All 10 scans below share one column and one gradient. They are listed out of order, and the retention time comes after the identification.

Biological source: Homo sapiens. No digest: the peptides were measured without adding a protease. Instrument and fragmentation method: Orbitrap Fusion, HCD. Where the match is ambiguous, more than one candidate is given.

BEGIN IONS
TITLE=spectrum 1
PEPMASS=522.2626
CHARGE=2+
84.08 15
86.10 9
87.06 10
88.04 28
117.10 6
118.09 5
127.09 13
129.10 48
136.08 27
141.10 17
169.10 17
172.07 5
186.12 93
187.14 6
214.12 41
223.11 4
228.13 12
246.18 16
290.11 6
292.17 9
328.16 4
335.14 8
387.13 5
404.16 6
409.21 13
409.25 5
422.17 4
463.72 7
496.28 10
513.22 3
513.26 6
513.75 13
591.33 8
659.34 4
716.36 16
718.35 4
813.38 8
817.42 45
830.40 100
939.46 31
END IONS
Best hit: NVNGYSYKV
Confidence: near certain
Labelled peaks:
y1 118.09
y2 246.18
y3 409.25
y4 496.28
y5 659.34
y6 716.36
y7 830.40
b2 214.12
b3 328.16
b8²⁺ 463.72
y7-NH3 813.38
a1 87.06
a2 186.12
precursor-H2O²⁺ 513.26
precursor-NH3²⁺ 513.75
int NG 172.07
int YK 292.17
int NGY 335.14
int NGYS 422.17
immonium K-NH3 84.08
immonium Y 136.08
Retention time: 39.5 min

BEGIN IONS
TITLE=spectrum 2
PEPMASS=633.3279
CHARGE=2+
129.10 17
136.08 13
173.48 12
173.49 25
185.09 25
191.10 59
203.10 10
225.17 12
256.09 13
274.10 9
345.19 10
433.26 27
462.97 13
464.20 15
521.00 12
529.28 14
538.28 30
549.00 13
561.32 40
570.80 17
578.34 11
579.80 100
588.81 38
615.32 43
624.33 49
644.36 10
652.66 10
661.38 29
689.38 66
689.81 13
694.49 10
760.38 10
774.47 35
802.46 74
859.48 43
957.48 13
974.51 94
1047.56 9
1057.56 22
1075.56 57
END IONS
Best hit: RLYQQLGDTTA
Confidence: near certain
Labelled peaks:
y2 191.10
y5 464.20
b3 433.26
b4 561.32
b5 689.38
b5²⁺ 345.19
b6 802.46
b7 859.48
b8 974.51
b9 1075.56
b9²⁺ 538.28
b10²⁺ 588.81
b8-NH3 957.48
b9-H2O 1057.56
b9-H2O²⁺ 529.28
b10-H2O²⁺ 579.80
a5 661.38
a6 774.47
a9 1047.56
precursor-H2O²⁺ 624.33
int TT-H2O 185.09
int TT 203.10
int GDT-H2O 256.09
int GDT 274.10
immonium Y 136.08
Retention time: 45.5 min

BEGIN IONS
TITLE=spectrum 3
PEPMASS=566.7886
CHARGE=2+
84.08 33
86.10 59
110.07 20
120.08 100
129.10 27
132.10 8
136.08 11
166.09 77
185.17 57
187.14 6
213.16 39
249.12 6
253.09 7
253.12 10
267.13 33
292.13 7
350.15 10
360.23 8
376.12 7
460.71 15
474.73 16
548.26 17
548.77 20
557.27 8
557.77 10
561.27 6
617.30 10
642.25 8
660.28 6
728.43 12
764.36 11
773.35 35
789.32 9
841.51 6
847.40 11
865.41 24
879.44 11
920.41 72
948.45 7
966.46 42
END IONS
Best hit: VIFPDHYEI
Confidence: near certain
Labelled peaks:
y1 132.10
y4 561.27
y6 773.35
y7 920.41
y7²⁺ 460.71
b2 213.16
b3 360.23
a2 185.17
int DH 253.09
int PDH 350.15
int PDHYE 642.25
immonium L/I 86.10
immonium H 110.07
immonium F 120.08
immonium Y 136.08
Likely interfering peptide: KIMEDFTTF [z=2] - y1 166.09, y2 267.13, b5 617.30, b6 764.36, b7 865.41, b8 966.46
Retention time: 74.4 min

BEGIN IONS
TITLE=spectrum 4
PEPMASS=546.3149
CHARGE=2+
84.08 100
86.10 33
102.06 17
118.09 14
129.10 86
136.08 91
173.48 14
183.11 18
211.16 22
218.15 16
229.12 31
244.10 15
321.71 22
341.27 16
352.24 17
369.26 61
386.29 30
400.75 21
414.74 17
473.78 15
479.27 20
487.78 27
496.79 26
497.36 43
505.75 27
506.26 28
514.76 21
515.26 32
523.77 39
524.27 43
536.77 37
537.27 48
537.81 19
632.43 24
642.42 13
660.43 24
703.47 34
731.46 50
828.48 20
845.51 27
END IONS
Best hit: RVLKYANEV
Confidence: near certain
Labelled peaks:
y1 118.09
b3 369.26
b4 497.36
b5 660.43
b6 731.46
b7 845.51
b8²⁺ 487.78
y2-H2O 229.12
b3-NH3 352.24
b5-H2O 642.42
b5-H2O²⁺ 321.71
b7-NH3 828.48
b7-NH3²⁺ 414.74
b8-NH3²⁺ 479.27
a3 341.27
a5 632.43
a6 703.47
precursor-NH3²⁺ 537.81
int NE 244.10
immonium K-NH3 84.08
immonium L/I 86.10
immonium E 102.06
immonium Y 136.08
Retention time: 37.2 min

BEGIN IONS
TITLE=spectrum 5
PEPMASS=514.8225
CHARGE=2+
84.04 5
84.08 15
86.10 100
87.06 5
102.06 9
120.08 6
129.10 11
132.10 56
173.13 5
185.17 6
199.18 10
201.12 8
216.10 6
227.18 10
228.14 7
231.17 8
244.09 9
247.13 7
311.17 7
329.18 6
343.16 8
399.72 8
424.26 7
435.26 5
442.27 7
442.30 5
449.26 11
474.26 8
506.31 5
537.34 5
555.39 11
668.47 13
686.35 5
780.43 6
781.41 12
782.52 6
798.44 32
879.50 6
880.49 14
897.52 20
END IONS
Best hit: KLSLLLNDI
Confidence: near certain
Labelled peaks:
y1 132.10
y2 247.13
y4 474.26
b4 442.30
b5 555.39
b6 668.47
b7 782.52
y3-H2O 343.16
precursor-NH3²⁺ 506.31
int LS-CO 173.13
int LL-CO 199.18
int LS 201.12
int LL 227.18
int LN 228.14
immonium K-NH3 84.08
immonium L/I 86.10
immonium N 87.06
Retention time: 84.9 min

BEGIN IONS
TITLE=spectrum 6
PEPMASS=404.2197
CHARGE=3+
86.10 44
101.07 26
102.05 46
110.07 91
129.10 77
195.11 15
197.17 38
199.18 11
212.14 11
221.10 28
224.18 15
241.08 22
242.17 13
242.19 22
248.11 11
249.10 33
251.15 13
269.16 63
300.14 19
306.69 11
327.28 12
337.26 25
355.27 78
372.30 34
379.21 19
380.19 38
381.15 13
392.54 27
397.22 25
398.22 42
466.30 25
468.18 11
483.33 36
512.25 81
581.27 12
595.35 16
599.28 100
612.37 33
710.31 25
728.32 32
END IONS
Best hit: KLIQESDQHL
Confidence: near certain
Labelled peaks:
y2 269.16
y3 397.22
y4 512.25
y5 599.28
y5²⁺ 300.14
y6 728.32
b2 242.19
b3 355.27
b4 483.33
b4²⁺ 242.17
b5 612.37
b5²⁺ 306.69
y2-H2O 251.15
y3-H2O 379.21
y3-NH3 380.19
y4-NH3²⁺ 248.11
y5-H2O 581.27
y6-H2O 710.31
b2-H2O 224.18
b3-H2O 337.26
b4-NH3 466.30
b5-NH3 595.35
a3 327.28
precursor-H2O³⁺ 398.22
int DQH 381.15
int SDQH 468.18
immonium L/I 86.10
immonium Q 101.07
immonium E 102.05
immonium H 110.07
Retention time: 34.6 min

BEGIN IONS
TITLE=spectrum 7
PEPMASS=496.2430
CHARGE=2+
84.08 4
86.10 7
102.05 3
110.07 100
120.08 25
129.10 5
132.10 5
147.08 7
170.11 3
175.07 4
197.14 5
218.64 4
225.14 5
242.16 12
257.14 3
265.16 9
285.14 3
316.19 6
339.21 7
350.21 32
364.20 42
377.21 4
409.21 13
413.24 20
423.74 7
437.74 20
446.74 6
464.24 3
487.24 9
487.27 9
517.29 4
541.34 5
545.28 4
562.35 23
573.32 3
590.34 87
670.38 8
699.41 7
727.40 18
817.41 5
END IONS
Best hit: SSM[Oxidation]EKPPSL
Confidence: near certain
Labelled peaks:
y1 132.10
y3 316.19
y4 413.24
y5 541.34
y6 670.38
y7 817.41
y7²⁺ 409.21
b2 175.07
y7-CH4SO²⁺ 377.21
a2 147.08
precursor-CH4SO²⁺ 464.24
precursor-H2O²⁺ 487.24
immonium K-NH3 84.08
immonium L/I 86.10
immonium E 102.05
Retention time: 32.1 min

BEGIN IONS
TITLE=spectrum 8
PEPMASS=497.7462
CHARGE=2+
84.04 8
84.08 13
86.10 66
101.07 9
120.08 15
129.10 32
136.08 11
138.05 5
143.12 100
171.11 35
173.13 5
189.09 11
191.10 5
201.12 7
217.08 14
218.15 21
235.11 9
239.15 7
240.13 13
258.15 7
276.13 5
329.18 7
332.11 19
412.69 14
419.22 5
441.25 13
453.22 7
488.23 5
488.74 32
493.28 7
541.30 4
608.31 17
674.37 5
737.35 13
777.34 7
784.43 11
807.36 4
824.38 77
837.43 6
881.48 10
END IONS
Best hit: GLSEDFQKA
Confidence: near certain
Labelled peaks:
y2 218.15
y4 493.28
y5 608.31
y6 737.35
y7 824.38
y7²⁺ 412.69
b2 171.11
b3 258.15
b7 777.34
b8²⁺ 453.22
y2-NH3 201.12
y3-NH3 329.18
y7-NH3 807.36
b3-H2O 240.13
a2 143.12
precursor-H2O²⁺ 488.74
int SE-CO 189.09
int SE 217.08
int FQ 276.13
int SED 332.11
immonium E-H2O 84.04
immonium K-NH3 84.08
immonium L/I 86.10
immonium Q 101.07
immonium F 120.08
Retention time: 42.2 min

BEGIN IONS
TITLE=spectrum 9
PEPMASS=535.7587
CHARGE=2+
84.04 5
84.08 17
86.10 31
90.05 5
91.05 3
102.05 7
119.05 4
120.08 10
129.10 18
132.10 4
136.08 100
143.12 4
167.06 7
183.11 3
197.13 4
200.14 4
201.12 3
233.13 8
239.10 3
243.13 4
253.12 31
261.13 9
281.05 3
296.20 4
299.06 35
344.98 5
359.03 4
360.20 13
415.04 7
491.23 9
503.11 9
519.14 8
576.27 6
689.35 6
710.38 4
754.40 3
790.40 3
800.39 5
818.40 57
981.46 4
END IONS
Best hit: M[Oxidation]LVTDLEYA
Confidence: near certain
Labelled peaks:
y1 90.05
y2 253.12
b2 261.13
b3 360.20
b5 576.27
b6 689.35
b7 818.40
b8 981.46
b2-CH4SO 197.13
b3-CH4SO 296.20
b7-CH4SO 754.40
b7-H2O 800.39
a2 233.13
a7 790.40
int VT-H2O 183.11
int VT 201.12
int LE 243.13
immonium E-H2O 84.04
immonium L/I 86.10
immonium E 102.05
immonium Y 136.08
Retention time: 75.3 min

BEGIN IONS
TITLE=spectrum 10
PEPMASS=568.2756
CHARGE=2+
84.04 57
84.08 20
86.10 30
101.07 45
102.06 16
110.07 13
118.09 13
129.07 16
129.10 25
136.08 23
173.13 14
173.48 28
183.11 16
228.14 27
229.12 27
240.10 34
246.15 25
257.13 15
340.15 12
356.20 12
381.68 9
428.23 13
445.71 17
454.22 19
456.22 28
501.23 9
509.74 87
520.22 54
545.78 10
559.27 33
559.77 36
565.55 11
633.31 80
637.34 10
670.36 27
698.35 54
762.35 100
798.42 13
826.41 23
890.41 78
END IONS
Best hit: RM[Oxidation]SELEQQV
Confidence: near certain
Labelled peaks:
y1 118.09
y2 246.15
b4 520.22
b5 633.31
b6 762.35
b6²⁺ 381.68
b7 890.41
b7²⁺ 445.71
b8²⁺ 509.74
y2-H2O 228.14
y2-NH3 229.12
y3-H2O 356.20
b4-CH4SO 456.22
b6-CH4SO 698.35
b7-CH4SO 826.41
b8-NH3²⁺ 501.23
precursor-H2O²⁺ 559.27
precursor-NH3²⁺ 559.77
int QQ 257.13
immonium E-H2O 84.04
immonium L/I 86.10
immonium Q 101.07
immonium E 102.06
Retention time: 32.2 min